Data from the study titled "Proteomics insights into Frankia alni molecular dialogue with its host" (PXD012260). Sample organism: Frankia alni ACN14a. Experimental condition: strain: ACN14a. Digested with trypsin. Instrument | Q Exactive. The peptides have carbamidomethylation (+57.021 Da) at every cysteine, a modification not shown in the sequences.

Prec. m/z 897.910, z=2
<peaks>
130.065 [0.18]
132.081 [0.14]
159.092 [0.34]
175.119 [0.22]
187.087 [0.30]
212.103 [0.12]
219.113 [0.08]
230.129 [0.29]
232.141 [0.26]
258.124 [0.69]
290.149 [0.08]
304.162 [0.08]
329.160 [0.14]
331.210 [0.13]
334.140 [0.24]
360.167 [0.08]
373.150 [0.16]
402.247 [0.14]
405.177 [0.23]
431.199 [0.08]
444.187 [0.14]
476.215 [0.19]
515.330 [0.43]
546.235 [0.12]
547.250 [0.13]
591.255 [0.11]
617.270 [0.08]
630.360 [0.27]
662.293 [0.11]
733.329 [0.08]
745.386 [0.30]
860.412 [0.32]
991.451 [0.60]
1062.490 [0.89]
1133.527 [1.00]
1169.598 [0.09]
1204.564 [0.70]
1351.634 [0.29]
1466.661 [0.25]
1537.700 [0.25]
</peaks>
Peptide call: AWADFAAAMDDDLAVGR, confident, 99%
Modifications: none | Chemical formula: C78H115N21O26S | Calculated mass: 1793.8043 Da | Bond coverage: 15 of 16 | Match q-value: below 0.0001 | From protein: Cysteine--tRNA ligase (cysS1, Q0RBP0) | Protein's organism: Frankia alni | Precursor neutral mass: 1793.805 Da
Explained peaks:
<peaks>
130.065 [0.18] ?
132.081 [0.14] ?
159.092 [0.34] W immonium
175.119 [0.22] y1+
187.087 [0.30] ?
212.103 [0.12] ?
219.113 [0.08] internal FA
230.129 [0.29] a2+
232.141 [0.26] y2+
258.124 [0.69] b2+
290.149 [0.08] internal FAA
304.162 [0.08] ?
329.160 [0.14] b3+
331.210 [0.13] y3+
334.140 [0.24] internal ADF
360.167 [0.08] ?
373.150 [0.16] internal WAD
402.247 [0.14] y4+
405.177 [0.23] internal ADFA
431.199 [0.08] ?
444.187 [0.14] b4+
476.215 [0.19] ?
515.330 [0.43] y5+
546.235 [0.12] ?
547.250 [0.13] ?
591.255 [0.11] b5+
617.270 [0.08] ?
630.360 [0.27] y6+
662.293 [0.11] b6+
733.329 [0.08] b7+
745.386 [0.30] y7+
860.412 [0.32] y8+
991.451 [0.60] y9+
1062.490 [0.89] y10+
1133.527 [1.00] y11+
1169.598 [0.09] ?
1204.564 [0.70] y12+
1351.634 [0.29] y13+
1466.661 [0.25] y14+
1537.700 [0.25] y15+
</peaks>